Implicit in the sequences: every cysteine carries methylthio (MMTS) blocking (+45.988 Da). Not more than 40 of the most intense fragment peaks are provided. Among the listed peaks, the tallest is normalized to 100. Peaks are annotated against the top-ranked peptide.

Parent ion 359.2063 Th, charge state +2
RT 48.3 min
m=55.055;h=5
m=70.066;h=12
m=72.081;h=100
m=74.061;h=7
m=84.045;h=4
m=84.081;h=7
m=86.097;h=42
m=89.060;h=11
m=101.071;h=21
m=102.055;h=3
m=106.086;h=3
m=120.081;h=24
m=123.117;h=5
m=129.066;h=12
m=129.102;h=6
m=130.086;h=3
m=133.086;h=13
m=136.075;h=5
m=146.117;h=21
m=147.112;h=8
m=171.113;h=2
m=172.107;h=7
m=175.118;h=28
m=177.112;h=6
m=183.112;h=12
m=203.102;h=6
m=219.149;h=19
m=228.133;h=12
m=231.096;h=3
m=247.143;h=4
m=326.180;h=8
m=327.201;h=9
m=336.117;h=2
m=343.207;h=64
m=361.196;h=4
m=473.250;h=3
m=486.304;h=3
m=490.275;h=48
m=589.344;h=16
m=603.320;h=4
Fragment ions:
  175.118 y1
  343.207 y3
  490.275 y4
  589.344 y5
  129.066 b2
  228.133 b3
  326.180 y3-NH3
  473.250 y4-NH3
  101.071 a2
  171.113 int. AV
  219.149 int. VF-CO
  247.143 int. VF
  70.066 imm. P
  72.081 imm. V
  120.081 imm. F
Match: GAVFPAR
Match confidence: 95%
Other contenders: none close
Mods: none
Matched intensity: 65%
Bond coverage: 4 of 6
Protein: Acetyl-CoA carboxylase (ACC1, Q00955)
Protein's organism: Saccharomyces cerevisiae
Observed mass: 716.398 Da
Stretches of unproven order: G1-A2, P5-A6

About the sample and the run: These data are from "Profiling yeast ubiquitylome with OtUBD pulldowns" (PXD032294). The biological material was derived from Saccharomyces cerevisiae. Sample details: material: whole cell lysate, affinity pulldown eluate; medium: YPD; time: mid-exponential phase. Cleaved with trypsin. What were the spectra measured on? Q Exactive.